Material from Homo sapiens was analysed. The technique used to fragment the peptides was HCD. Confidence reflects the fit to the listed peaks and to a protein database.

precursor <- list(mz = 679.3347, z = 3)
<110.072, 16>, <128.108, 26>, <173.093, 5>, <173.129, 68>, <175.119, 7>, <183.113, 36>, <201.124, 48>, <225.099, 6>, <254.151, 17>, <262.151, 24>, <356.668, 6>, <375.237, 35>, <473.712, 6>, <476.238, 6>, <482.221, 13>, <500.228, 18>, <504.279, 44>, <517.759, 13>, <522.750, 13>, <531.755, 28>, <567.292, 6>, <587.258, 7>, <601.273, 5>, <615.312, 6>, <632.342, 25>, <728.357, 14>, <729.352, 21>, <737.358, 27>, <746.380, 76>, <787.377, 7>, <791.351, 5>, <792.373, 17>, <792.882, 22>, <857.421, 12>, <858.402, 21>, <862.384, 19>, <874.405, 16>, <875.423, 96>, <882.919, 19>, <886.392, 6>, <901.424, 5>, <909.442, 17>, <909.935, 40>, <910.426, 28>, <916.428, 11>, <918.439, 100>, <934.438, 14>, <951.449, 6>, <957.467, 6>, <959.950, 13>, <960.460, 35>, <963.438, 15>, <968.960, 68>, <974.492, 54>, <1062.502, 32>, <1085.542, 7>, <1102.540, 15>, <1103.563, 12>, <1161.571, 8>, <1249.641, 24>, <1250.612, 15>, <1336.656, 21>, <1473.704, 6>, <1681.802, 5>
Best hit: VTAYQHSFQVENQELSR
Certainty: 99%
Competing matches: none in contention
Modified residues: none
Molecular formula: C88H134N26O30
Explained intensity: 76%
Bond coverage: 15 of 16
Species: Homo sapiens
Measured neutral mass: 2034.982 Da
Order not shown by the fragments: Y4-Q5
Peak assignments:
<110.072, 16> "imm H", <128.108, 26> "n/a", <173.093, 5> "int. TA", <173.129, 68> "a(2)", <175.119, 7> "y(1)", <183.113, 36> "b(2)-18", <201.124, 48> "b(2)", <225.099, 6> "int. HS", <254.151, 17> "b(3)-18", <262.151, 24> "y(2)", <356.668, 6> "n/a", <375.237, 35> "y(3)", <473.712, 6> "n/a", <476.238, 6> "n/a", <482.221, 13> "n/a", <500.228, 18> "int. AYQH", <504.279, 44> "y(4)", <517.759, 13> "n/a", <522.750, 13> "b(9)-18^2", <531.755, 28> "b(9)^2", <567.292, 6> "n/a", <587.258, 7> "n/a", <601.273, 5> "n/a", <615.312, 6> "y(5)-17", <632.342, 25> "y(5)", <728.357, 14> "n/a", <729.352, 21> "y(6)-17", <737.358, 27> "y(12)^2", <746.380, 76> "y(6)", <787.377, 7> "b(7)", <791.351, 5> "n/a", <792.373, 17> "n/a", <792.882, 22> "y(13)-17^2", <857.421, 12> "y(7)-18", <858.402, 21> "y(7)-17", <862.384, 19> "n/a", <874.405, 16> "y(14)-17^2", <875.423, 96> "y(7)", <882.919, 19> "y(14)^2", <886.392, 6> "n/a", <901.424, 5> "n/a", <909.442, 17> "y(15)-18^2", <909.935, 40> "n/a", <910.426, 28> "n/a", <916.428, 11> "b(8)-18", <918.439, 100> "y(15)^2", <934.438, 14> "b(8)", <951.449, 6> "n/a", <957.467, 6> "y(8)-17", <959.950, 13> "y(16)-18^2", <960.460, 35> "n/a", <963.438, 15> "n/a", <968.960, 68> "y(16)^2", <974.492, 54> "y(8)", <1062.502, 32> "b(9)", <1085.542, 7> "n/a", <1102.540, 15> "y(9)", <1103.563, 12> "n/a", <1161.571, 8> "b(10)", <1249.641, 24> "n/a", <1250.612, 15> "n/a", <1336.656, 21> "y(11)", <1473.704, 6> "y(12)", <1681.802, 5> "n/a"